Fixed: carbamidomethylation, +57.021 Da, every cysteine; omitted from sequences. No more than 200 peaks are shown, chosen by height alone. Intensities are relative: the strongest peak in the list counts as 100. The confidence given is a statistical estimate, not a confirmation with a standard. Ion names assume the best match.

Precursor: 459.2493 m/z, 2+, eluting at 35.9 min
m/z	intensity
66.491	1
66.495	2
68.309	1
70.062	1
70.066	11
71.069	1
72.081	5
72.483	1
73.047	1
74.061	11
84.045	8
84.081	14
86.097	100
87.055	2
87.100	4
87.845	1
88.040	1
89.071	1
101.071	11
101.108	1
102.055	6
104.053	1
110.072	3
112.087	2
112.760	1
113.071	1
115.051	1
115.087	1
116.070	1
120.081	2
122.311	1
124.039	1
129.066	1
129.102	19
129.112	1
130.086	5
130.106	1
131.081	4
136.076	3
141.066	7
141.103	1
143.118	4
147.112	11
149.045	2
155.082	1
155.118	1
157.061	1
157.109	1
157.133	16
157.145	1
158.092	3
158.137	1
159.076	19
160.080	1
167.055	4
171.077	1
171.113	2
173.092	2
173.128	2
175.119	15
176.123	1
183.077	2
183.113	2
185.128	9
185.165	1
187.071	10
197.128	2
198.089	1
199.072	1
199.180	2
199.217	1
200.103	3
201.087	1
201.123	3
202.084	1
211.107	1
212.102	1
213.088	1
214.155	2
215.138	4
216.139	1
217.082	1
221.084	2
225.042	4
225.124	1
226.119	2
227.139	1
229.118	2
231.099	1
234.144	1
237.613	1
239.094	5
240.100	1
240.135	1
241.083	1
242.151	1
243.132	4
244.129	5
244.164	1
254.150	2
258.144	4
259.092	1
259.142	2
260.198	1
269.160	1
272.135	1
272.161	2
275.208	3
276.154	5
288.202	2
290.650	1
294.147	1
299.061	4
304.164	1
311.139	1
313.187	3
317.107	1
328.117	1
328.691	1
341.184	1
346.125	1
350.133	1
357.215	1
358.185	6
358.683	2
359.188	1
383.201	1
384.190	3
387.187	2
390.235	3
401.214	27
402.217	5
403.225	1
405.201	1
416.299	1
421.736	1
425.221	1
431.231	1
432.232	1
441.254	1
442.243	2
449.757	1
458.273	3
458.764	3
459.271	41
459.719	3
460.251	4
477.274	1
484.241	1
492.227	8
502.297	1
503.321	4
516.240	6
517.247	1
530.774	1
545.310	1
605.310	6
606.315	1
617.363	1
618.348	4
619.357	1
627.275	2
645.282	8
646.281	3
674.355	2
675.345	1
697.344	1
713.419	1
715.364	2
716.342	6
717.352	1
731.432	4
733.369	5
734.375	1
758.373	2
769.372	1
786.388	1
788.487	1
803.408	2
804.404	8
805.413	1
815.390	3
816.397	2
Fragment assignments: 86.097 [Imm-L/I], 129.102 [y1-18], 157.133 [a2], 84.081 [Imm-K-17], 147.112 [y1], 101.071 [Imm-Q], 185.128 [b2], 84.045 [Imm-E-18], 804.404 [y7], 492.227 [y4], 605.310 [y5], 102.055 [Imm-E], 716.342 [y6-17], 358.185 [y6-18^2], 276.154 [y2], 733.369 [y6], 130.086 [y1-17], 258.144 [y2-18], 87.100 [Imm-L/I+i], 313.187 [b3], 715.364 [y6-18], 387.187 [y3-18], 358.683 [y6-18^2+i], 805.413 [y7+i], 101.108 [Imm-K], 606.315 [y5+i], 786.388 [y7-18], 734.375 [y6+i], 359.188 [y6-18^2+2i], 346.125 [SEE internal], 158.137 [a2+i], 130.106 [y1-18+i], 237.613 [y4-18^2], 405.201 [y3]
ID: LAQLSEEK - 99%
Modified residues: none; Chemical formula: C39H68N10O15; Mass error: -2.7 ppm; Intensity explained: 42%; Species: Mus musculus; Order not shown by the fragments: none
Likely co-fragmented peptide: TGLEDPER [z=2] - 159.076 [b2], 175.119 [y1], 272.161 [b3], 401.214 [y3], 516.240 [y4], 645.282 [y5], 815.390 [y7]

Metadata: The biological material was derived from Mus musculus. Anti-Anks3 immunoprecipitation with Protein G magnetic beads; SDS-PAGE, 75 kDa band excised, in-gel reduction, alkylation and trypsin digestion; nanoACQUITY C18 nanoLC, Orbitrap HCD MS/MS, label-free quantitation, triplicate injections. Sample conditions: strain: Pkd1 flox/flox; Pax8rtTA; TetOCre; material: primary kidney cell culture; extract: anti-Anks3 immunoprecipitate, 75 kDa gel band. Enzymatic digestion was performed using trypsin. These spectra were measured on Q Exactive Plus.